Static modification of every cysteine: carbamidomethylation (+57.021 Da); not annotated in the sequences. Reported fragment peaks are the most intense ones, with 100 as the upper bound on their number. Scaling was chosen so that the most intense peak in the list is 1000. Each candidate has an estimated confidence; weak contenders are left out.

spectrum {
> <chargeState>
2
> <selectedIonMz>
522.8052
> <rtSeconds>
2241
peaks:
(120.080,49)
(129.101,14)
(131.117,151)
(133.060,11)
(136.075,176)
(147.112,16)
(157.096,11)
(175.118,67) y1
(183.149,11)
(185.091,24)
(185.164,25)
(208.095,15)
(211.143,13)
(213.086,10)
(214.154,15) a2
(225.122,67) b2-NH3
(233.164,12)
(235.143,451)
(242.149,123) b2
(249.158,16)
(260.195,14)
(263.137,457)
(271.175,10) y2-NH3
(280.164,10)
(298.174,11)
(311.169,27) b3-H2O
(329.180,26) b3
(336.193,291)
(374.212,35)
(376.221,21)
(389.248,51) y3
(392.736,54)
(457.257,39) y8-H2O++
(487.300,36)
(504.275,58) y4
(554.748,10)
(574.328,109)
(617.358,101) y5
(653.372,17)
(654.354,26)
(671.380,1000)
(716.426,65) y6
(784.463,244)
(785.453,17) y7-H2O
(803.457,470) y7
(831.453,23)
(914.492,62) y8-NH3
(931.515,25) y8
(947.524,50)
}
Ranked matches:
  LQSVIDTLR (almost certain)
Modified residues: none | Elemental formula: C45H81N13O15 | Precursor mass error: -1.6 ppm | Bond coverage: 7 of 8 | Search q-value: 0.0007 | From protein: HoloCentric chromosome binding Protein (hcp-1, O76447) | Position in protein: 1139-1147 | Taxon: Caenorhabditis elegans | Neutral mass: 1043.596 Da

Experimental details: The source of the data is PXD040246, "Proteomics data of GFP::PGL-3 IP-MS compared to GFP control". The sample was obtained from Caenorhabditis elegans. Experimental condition: material: embryos; treatment: heat stress (26 °C); extract: GFP-Trap immunoprecipitation. The proteins underwent trypsin digestion. Mass spectrometer Orbitrap Exploris 480, fragmentation HCD.